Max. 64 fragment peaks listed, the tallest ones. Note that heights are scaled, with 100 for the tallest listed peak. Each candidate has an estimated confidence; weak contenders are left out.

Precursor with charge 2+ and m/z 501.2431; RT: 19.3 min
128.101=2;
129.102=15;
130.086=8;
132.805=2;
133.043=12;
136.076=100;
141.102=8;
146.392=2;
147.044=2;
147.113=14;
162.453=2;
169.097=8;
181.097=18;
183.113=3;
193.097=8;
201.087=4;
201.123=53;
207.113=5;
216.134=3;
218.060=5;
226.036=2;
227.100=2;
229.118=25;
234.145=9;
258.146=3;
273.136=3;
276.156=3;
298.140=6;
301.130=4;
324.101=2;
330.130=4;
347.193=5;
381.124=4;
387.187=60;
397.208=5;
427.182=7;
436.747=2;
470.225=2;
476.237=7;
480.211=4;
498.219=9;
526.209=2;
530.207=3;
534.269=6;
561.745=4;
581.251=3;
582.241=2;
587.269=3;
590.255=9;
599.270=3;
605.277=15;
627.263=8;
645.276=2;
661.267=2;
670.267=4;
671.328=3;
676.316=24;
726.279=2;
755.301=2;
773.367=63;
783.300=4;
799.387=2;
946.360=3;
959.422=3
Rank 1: VEPAEEAEK
Confidence: confident
Modified residues: none
Monoisotopic mass: 1000.4713 Da
Error: +0.3 ppm
Intensity explained: 58%
Backbone bonds with an ion: 7 of 8
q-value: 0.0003
Residues whose order the peaks leave open: V1-E2
Peak identities: 147.11 [y1+], 276.16 [y2+], 347.19 [y3+], 476.24 [y4+], 605.28 [y5+], 676.32 [y6+], 773.37 [y7+], 387.19 [y7++], 229.12 [b2+], 397.21 [b4+], 129.10 [y1-H2O+], 130.09 [y1-NH3+], 258.15 [y2-H2O+], 587.27 [y5-H2O+], 201.12 [a2+], 141.10 [int(PA-CO)], 169.10 [int(PA)], 201.09 [int(AE)], 298.14 [int(EPA)], 330.13 [int(AEE)], 427.18 [int(EPAE)], 498.22 [int(PAEEA)], 627.26 [int(PAEEAE)]

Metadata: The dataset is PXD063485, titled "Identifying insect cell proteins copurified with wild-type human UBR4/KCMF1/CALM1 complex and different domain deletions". This one is from Trichoplusia ni. Recorded for this sample: strain: High Five cells; material: purified recombinant human UBR4/KCMF1/CALM1 complex with copurified insect proteins; extract: HisTrap affinity and size-exclusion purification. Digestion was done with trypsin. MS instrument: Orbitrap Exploris 480 | fragmentation: HCD.